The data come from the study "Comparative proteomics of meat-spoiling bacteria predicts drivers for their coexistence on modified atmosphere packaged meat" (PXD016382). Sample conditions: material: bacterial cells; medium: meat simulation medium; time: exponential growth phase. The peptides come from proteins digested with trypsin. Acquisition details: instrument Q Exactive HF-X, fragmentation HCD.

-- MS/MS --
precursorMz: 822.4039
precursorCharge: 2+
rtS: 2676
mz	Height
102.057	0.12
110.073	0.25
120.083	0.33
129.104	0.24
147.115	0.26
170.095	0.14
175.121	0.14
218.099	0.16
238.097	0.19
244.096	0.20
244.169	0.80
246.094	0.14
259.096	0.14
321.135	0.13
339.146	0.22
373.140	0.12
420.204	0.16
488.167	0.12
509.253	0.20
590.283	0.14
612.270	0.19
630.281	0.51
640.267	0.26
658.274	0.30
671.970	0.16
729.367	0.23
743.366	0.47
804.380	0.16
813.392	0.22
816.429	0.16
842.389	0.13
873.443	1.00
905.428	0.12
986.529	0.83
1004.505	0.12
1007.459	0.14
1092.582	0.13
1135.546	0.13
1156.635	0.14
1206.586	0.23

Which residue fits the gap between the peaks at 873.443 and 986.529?
It works out to 113.086, which fits leucine or isoleucine (L/I) (residue mass 113.084).

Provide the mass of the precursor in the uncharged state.
In daltons, 1642.793, from (m/z − 1.00728) × 2.

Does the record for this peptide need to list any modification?
No, none to report.

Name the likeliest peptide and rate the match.
GGEEDGIIGSGELADPK
Confidence: very strong
Could also be: none

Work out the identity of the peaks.
102.057 immonium E; 129.104 y1-H2O+; 147.115 y1+; 244.096 b3+; 244.169 y2+; 259.096 internal EE; 373.140 b4+; 488.167 b5+; 630.281 a7+; 640.267 b7-H2O+; 658.274 b7+; 813.392 parent-H2O++; 873.443 y9+; 986.529 y10+; 1156.635 y12+

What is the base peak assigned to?
m/z 873.443 corresponds to y9+, i.e. the last 9 residues (GSGELADPK), charge 1+.